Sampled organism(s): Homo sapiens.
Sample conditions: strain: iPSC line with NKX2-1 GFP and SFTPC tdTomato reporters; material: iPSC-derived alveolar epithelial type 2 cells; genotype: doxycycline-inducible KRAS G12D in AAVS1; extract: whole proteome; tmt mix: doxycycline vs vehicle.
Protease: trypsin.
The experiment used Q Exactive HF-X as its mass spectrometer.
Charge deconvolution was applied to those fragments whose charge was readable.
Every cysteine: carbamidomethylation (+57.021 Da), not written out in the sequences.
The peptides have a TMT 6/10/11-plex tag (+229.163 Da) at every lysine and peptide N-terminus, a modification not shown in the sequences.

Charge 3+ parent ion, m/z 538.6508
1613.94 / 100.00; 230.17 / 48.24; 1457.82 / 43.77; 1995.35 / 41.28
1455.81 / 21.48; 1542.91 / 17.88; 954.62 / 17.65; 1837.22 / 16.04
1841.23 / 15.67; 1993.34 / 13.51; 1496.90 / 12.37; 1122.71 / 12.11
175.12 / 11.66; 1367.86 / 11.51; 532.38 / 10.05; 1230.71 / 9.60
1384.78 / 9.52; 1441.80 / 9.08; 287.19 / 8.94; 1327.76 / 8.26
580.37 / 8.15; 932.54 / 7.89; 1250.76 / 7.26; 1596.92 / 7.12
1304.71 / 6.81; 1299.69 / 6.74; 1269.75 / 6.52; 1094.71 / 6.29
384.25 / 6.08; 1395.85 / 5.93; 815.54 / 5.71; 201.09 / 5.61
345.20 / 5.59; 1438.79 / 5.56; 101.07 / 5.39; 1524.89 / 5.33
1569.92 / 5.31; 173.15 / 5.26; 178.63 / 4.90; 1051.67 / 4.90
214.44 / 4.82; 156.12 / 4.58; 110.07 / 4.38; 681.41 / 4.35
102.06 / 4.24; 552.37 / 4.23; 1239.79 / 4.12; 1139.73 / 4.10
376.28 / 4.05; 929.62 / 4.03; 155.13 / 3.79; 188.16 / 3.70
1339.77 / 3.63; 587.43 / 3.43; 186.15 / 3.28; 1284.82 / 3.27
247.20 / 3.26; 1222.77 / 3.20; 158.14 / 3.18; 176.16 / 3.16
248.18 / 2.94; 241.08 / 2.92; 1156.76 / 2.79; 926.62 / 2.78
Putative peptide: DLKRPAQQEA (prob. 0.90)
Modified residues: only the fixed ones
Chemical formula: C64[13C]8H122N18[15N]2O21
Calculated mass: 1612.9302 Da
Precursor error: +0.2 ppm
Explained intensity: 40%
Bond coverage: 5 of 9
Protein: Calcium-binding protein 39 (CAB39, Q9Y376)
Taxon: Homo sapiens
Neutral mass: 1612.931 Da
Residues the ladder does not order: L2-K3, R4-A6
Annotation:
101.07 → Imm-Q
102.06 → Imm-E
201.09 → y2-H2O
230.17 → intact tag
345.20 → b1
815.54 → b3
954.62 → b4-NH3
1051.67 → b5-NH3
1122.71 → b6-NH3
1139.73 → b6
1250.76 → b7-NH3
1269.75 → y9
1367.86 → a8
1395.85 → b8
1496.90 → a9
1524.89 → b9
1613.94 → prec